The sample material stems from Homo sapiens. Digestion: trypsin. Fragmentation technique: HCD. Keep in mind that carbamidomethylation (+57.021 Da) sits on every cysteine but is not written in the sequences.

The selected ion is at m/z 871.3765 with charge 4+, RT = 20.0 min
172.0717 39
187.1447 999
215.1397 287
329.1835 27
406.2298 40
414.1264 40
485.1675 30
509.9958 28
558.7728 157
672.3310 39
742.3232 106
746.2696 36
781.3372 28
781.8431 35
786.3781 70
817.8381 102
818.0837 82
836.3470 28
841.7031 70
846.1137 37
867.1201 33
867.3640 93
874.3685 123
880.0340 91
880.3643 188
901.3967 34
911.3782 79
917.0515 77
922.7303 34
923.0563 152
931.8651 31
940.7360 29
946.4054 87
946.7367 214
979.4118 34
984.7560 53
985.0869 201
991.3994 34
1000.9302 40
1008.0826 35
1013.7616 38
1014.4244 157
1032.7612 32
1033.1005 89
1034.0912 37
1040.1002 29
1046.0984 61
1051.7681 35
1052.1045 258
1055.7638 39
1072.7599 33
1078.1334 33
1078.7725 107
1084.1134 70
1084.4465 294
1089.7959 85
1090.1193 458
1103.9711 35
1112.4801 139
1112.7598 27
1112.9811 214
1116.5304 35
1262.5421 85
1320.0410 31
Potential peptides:
* TLNGGSDAQDGNQPQHN(+0.98)GESNEDSKDNHEASTK (confidence 60%)
* TLNGGSDAQDGN(+0.98)QPQHNGESNEDSKDNHEASTK (confidence 10%)
* TLNGGSDAQDGNQPQHNGESNEDSKDNHEASTK selected as M+1 (confidence 5%)
* TLNGGSDAQDGNQ(+0.98)PQHNGESNEDSKDNHEASTK (confidence 5%)
Protein match: PC4 and SFRS1-interacting protein (PSIP1, O75475)
Organism: Homo sapiens
Peak labels (top candidate): 187.14: a2 | 1090.12: y31+++ | 215.14: b2 | 1052.10: y30+++ | 1112.98: y20++ | 946.74: y26+++ | 985.09: y27+++ | 880.36: y24+++ | 558.77: y10++ | 923.06: y25+++ | 1112.48: b12-H2O | 874.37: y16++ | 742.32: y20+++ | 817.84: y31++++ | 867.36: precursor-NH3++++ isotope | 1033.10: y29+++ | 1262.54: y23++ | 818.08: y31++++ isotope | 786.38: y7 | 406.23: y4 | 172.07: int(NG) | 672.33: y6 | 846.11: y32++++ | 1103.97: y20-H2O++ | 781.84: y14++ isotope | 1116.53: y10 | 991.40: y18-H2O++ | 901.40: y8 | 867.12: precursor-NH3++++ | 1320.04: y24++ | 781.34: y14++ | 329.18: b3